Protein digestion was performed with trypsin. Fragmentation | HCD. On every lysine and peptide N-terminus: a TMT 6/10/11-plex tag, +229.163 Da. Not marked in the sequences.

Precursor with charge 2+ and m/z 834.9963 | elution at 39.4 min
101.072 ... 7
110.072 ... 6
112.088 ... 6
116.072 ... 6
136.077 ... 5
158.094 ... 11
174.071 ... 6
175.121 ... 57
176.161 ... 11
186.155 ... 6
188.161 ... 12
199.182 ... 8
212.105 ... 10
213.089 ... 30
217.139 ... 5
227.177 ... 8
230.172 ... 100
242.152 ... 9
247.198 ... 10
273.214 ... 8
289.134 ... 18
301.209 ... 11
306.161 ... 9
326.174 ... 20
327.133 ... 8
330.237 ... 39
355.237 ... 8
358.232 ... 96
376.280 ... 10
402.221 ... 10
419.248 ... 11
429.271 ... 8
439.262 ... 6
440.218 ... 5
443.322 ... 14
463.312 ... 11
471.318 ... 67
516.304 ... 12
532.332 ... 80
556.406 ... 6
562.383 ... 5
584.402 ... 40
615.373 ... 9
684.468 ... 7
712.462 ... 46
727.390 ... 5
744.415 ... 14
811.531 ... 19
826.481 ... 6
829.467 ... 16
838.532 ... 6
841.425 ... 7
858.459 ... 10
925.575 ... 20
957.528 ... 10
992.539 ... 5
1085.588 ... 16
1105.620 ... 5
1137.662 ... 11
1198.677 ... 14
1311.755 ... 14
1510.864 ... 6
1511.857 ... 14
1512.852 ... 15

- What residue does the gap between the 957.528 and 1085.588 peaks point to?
  Subtraction gives 128.060, which matches the residue mass of glutamine (Q) (128.059).

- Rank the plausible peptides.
  - QLIQVNPDILMR	near certain, 99%

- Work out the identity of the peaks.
  imm Q (101.072) | imm R-NH3 (112.088) | y1-NH3 (158.094) | y1 (175.121) | internal-LI-CO (199.182) | internal-NP (212.105) | internal-PD (213.089) | internal-LI (227.177) | tag ion (230.172) | internal-IQ (242.152) | y2-NH3 (289.134) | y2 (306.161) | internal-PDI (326.174) | internal-NPD (327.133) | a1 (330.237) | internal-LIQ (355.237) | b1 (358.232) | y3-NH3 (402.221) | y3 (419.248) | internal-PDIL (439.262) | internal-NPDI (440.218) | a2 (443.322) | b2 (471.318) | y4 (532.332) | a3 (556.406) | b3 (584.402) | a4 (684.468) | b4 (712.462) | y6-NH3 (727.390) | y6 (744.415) | b5 (811.531) | p-NH3(2+) (826.481) | y7-NH3 (841.425) | y7 (858.459) | b6 (925.575) | y8 (957.528) | y9 (1085.588) | b8 (1137.662) | y10 (1198.677) | y11 (1311.755)
Looks chimeric with: AQSVVDYLVSK (2+), giving y1 (376.280) | b2 (429.271) | y2 (463.312) | b3 (516.304) | y3 (562.383) | b4 (615.373) | b6 (829.467) | y5 (838.532) | b7 (992.539) | b8 (1105.620)